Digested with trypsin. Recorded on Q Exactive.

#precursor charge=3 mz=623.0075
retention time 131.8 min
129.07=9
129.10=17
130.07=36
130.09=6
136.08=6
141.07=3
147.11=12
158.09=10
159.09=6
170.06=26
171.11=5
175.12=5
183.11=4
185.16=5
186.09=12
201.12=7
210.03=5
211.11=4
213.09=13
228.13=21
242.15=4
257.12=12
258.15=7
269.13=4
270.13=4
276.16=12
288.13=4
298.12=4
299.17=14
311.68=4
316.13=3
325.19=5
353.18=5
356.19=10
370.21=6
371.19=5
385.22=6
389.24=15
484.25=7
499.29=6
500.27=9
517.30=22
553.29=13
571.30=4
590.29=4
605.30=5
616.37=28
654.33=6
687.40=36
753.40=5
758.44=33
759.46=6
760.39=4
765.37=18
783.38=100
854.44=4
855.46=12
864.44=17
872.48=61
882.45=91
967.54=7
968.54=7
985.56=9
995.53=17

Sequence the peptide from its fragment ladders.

Charge 3+ and m/z 623.0075 put the neutral mass of the precursor at 1866.001 Da.

Beginning at water plus a proton (19.018), read the y ions from the C-terminus:
y1 147.11: +128.09 = K
y2 276.16: +129.05 = E
y3 389.24: +113.08 = L/I
y4 517.30: +128.06 = Q
y5 616.37: +99.07 = V
y6 687.40: +71.03 = A
y7 758.44: +71.04 = A
y8 872.48: +114.04 = N
y9 985.56: +113.08 = L/I
Whole peptide (MH+) minus the last y ion: 881.45 = a gap of unknown composition

b series, read from the N-terminus, starting from a proton (1.007):
b ion 385.22: +384.21 = a gap of unknown composition
b ion 571.30: +186.08 = W
b ion 783.38: +212.08 = a gap consistent with D + P
b ion 882.45: +99.07 = V
b ion 995.53: +113.08 = L/I

The steps fix <384.21>W<212.08>VLNAAVQLEK, where a mass stands for residues that they leave open. Any L could be I.

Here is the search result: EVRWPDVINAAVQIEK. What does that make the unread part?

EVR accounts for the 384.21 gap (calc. 384.212).
PD accounts for the 212.08 gap (calc. 212.080).
Peptide mass: 1866.000 Da (calculated).

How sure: 99%
Ion assignments:
129.10: y1-H2O+
130.09: y1-NH3+
147.11: y1+
158.09: int. NA-CO
159.09: imm. W
171.11: int. AV
186.09: int. NA
201.12: a2+
211.11: b2-H2O+
213.09: int. PD
228.13: int. IN
242.15: int. QI
257.12: int. NAA
258.15: y2-H2O+
276.16: y2+
299.17: int. INA
353.18: int. QIE-H2O
356.19: int. NAAV
370.21: int. INAA
371.19: int. QIE
385.22: b3+
389.24: y3+
499.29: y4-H2O+
500.27: y4-NH3+
517.30: y4+
553.29: b4-H2O+
571.30: b4+
616.37: y5+
687.40: y6+
758.44: y7+
765.37: b6-H2O+
783.38: b6+
855.46: y8-NH3+
864.44: b7-H2O+
872.48: y8+
882.45: b7+
967.54: a8+
968.54: y9-NH3+
985.56: y9+
995.53: b8+